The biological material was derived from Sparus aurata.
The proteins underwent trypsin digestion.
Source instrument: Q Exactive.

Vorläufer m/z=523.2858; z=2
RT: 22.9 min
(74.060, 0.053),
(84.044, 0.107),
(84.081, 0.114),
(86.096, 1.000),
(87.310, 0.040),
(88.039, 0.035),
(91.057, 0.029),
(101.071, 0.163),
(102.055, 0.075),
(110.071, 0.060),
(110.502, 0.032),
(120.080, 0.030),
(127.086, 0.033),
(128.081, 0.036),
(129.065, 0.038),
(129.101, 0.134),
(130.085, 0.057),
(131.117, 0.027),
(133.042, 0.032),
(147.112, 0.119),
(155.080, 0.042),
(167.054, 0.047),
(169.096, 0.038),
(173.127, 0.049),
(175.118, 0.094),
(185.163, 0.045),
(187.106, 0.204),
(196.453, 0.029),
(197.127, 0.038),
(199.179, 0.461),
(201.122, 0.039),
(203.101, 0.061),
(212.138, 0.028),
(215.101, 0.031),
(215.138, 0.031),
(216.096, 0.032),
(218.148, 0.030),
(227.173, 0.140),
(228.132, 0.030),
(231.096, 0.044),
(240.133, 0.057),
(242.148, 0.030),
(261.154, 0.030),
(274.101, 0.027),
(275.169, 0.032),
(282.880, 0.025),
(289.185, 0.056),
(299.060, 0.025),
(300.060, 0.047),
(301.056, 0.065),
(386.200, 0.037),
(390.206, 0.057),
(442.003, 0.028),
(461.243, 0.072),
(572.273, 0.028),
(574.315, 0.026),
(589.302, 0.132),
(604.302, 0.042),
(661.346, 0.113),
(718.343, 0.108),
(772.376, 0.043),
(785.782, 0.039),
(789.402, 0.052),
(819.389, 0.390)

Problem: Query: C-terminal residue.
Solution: That is arginine (R).

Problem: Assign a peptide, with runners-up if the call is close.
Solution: LITEQASQR (99%)

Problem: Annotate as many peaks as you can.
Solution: imm(T) (74.060) | imm(E-H2O) (84.044) | imm(L/I) (86.096) | imm(Q) (101.071) | imm(E) (102.055) | y1+ (175.118) | int IT-H2O (197.127) | a2+ (199.179) | int TE-CO (203.101) | int IT (215.138) | int SQ (216.096) | b2+ (227.173) | int TE (231.096) | y3+ (390.206) | y4+ (461.243) | y5-NH3+ (572.273) | y5+ (589.302) | y6+ (718.343) | y7+ (819.389)